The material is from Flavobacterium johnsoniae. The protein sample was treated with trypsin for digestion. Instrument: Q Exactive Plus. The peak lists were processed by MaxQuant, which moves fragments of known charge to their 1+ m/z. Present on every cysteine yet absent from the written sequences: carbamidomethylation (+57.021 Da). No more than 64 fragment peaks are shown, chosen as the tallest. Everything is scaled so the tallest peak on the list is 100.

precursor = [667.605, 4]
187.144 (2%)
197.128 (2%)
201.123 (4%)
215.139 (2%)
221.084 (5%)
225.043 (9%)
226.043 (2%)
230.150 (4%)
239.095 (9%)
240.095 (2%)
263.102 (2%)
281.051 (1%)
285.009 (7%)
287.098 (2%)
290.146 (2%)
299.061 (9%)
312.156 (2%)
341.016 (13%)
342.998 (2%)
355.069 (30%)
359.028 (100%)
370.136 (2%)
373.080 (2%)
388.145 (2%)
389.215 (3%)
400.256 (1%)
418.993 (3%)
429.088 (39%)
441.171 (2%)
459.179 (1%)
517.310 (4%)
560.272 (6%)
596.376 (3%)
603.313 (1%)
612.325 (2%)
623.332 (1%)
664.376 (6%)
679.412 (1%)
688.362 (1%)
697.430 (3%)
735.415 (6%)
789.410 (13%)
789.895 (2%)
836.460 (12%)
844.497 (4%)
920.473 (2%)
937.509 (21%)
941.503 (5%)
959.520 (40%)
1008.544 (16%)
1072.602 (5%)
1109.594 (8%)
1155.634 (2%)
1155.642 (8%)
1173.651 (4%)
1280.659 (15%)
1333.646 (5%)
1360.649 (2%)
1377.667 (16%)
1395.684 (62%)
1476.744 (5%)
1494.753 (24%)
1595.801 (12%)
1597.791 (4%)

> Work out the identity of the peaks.
290.146 y2+; 389.215 y3+; 517.310 y4+; 664.376 y5+; 735.415 y6+; 836.460 y7+; 937.509 y8+; 1008.544 y9+; 1109.594 y10+; 612.325 y11++; 1280.659 y12+; 1395.684 y13+; 1494.753 y14+; 1595.801 y15+; 400.256 b4+; 596.376 b6+; 697.430 b7+; 844.497 b8+; 959.520 b9+; 1072.602 b10+; 1173.651 b11+; 603.313 y11-H2O++; 1377.667 y13-H2O+; 1476.744 y14-H2O+; 789.895 y15-NH3++; 679.412 b7-H2O+; 941.503 b9-H2O+; 1155.642 b11-H2O+; 187.144 int IT-CO; 197.128 int PV; 201.123 int VT; 215.139 int IT; 230.150 int TK; 263.102 int FD; 287.098 int N(deam)GN; 388.145 int N(deam)GNT; 560.272 int PVTFD

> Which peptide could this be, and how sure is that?
GITKPVTFDITVN(deam)GNTATTAFKVDR
Estimated confidence: confident

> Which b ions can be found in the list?
b4, b6, b7, b8, b9, b10 and b11.

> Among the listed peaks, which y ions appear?
y2, y3, y4, y5, y6, y7, y8, y9, y10, y11, y12, y13, y14 and y15.